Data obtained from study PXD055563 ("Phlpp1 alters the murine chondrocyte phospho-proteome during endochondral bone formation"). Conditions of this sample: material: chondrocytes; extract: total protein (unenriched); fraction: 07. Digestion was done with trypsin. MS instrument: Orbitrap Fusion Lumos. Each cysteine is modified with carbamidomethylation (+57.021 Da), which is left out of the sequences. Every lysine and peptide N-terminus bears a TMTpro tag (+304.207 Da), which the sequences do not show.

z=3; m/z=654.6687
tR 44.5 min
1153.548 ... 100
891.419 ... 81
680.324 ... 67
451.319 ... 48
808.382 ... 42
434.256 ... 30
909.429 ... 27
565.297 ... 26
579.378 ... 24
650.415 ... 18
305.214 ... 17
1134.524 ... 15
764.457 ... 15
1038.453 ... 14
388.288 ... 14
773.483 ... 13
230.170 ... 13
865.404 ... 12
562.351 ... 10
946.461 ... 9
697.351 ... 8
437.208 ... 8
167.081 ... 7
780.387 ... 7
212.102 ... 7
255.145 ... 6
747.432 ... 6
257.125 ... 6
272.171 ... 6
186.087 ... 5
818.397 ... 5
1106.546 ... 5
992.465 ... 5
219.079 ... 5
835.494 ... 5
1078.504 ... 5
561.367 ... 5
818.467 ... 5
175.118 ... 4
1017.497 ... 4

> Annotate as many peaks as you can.
186.087 [AN internal] | 219.079 [M[Oxidation]A internal] | 257.125 [AAN internal] | 305.214 [whole tag] | 434.256 [b1] | 451.319 [y1] | 561.367 [y2-H2O] | 562.351 [y2-NH3] | 565.297 [b2] | 579.378 [y2] | 650.415 [y3] | 680.324 [b3] | 747.432 [y4-NH3] | 764.457 [y4] | 780.387 [a4] | 808.382 [b4] | 818.467 [y5-NH3] | 835.494 [y5] | 891.419 [b5-H2O] | 909.429 [b5] | 992.465 [b6-CH4SO] | 1038.453 [b6-H2O]

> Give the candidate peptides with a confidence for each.
EMDQTM[Oxidation]AANAQK (0.99)